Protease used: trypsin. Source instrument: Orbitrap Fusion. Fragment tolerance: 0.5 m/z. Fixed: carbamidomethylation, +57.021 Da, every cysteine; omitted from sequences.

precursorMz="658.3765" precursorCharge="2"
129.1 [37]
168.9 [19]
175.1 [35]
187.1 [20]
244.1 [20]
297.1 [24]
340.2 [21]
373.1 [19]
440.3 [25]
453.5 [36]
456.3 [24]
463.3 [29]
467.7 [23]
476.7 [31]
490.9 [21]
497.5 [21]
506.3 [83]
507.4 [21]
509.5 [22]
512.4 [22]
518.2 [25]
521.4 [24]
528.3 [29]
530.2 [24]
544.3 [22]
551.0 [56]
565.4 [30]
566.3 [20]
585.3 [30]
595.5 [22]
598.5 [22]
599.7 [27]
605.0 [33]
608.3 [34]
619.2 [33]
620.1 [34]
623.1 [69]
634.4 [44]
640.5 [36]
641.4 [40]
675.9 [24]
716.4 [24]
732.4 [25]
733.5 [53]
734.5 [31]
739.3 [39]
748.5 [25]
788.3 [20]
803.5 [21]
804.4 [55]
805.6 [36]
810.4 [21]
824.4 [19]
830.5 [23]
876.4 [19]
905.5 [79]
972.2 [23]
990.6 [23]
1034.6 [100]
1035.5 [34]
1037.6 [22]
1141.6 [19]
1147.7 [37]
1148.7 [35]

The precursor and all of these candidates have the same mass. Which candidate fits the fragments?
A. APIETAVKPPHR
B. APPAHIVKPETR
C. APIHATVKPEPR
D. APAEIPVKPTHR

APIETAVKPPHR (A).

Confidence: firm, 99%
Assigned peaks:
175.1,y1
453.5,y8++
506.3,y4
507.4,y4 isotope
512.4,b5
565.4,y10-H2O++ or b6-H2O
623.1,y11++
634.4,y5
716.4,y6-NH3
733.5,y6
734.5,y6 isotope
804.4,y7
805.6,y7 isotope
810.4,b8
905.5,y8
1034.6,y9
1035.5,y9 isotope
1141.6,b11
1147.7,y10